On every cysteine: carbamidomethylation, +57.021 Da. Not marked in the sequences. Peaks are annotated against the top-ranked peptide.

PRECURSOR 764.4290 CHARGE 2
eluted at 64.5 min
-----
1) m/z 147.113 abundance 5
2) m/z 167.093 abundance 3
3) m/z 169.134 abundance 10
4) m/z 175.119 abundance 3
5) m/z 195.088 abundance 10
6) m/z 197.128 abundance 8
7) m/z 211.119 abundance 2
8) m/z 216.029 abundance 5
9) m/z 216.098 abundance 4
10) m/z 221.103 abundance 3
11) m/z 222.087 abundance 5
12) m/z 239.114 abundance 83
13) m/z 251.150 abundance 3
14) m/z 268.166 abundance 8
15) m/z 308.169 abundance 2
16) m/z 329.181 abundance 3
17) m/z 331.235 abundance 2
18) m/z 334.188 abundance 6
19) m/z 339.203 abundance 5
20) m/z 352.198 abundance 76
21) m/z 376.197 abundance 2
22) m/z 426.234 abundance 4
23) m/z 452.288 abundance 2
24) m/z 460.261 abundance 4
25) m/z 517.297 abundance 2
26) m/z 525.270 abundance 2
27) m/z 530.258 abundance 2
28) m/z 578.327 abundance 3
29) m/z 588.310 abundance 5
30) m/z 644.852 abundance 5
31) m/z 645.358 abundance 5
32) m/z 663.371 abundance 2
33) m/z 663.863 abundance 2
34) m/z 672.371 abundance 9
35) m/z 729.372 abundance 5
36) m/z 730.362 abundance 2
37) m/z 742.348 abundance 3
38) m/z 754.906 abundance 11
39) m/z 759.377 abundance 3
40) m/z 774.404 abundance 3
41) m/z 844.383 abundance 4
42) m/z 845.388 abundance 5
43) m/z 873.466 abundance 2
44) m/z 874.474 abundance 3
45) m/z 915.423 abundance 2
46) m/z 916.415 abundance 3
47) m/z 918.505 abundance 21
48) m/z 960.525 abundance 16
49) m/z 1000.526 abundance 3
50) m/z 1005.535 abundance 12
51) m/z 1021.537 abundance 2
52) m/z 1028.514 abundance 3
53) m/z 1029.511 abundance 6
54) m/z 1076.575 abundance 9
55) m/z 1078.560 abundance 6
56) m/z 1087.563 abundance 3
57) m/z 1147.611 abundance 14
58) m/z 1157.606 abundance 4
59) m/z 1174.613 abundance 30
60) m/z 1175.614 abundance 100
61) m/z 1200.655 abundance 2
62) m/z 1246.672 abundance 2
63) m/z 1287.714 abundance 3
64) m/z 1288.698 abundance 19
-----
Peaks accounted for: y8 at 918.51; y11 at 1147.61; y9 at 1005.54; y10 at 1076.58; y13++ at 672.37; y1 at 147.11; b10-H2O at 874.47; b5 at 452.29; y13-H2O++ at 663.37; y13-NH3++ at 663.86; y12 at 1246.67
Possible peptides:
1. LAPVAASPGQTLQFK (probable, 90%)
Modifications: none
Error: -1.5 ppm
Bonds covered: 7 of 14
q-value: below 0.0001
Protein match: NHL repeat-containing protein 2 (NHLRC2, A4IF69)
Position in protein: 603-617
Residues the ladder does not order: L1-A2, P8-F14

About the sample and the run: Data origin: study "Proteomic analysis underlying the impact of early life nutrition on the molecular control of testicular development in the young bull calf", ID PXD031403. The sample analysed here came from Bos taurus. The sample: material: testes parenchyma. Peptides were produced with trypsin as the protease. The spectra come from Q Exactive, and fragmentation was by HCD.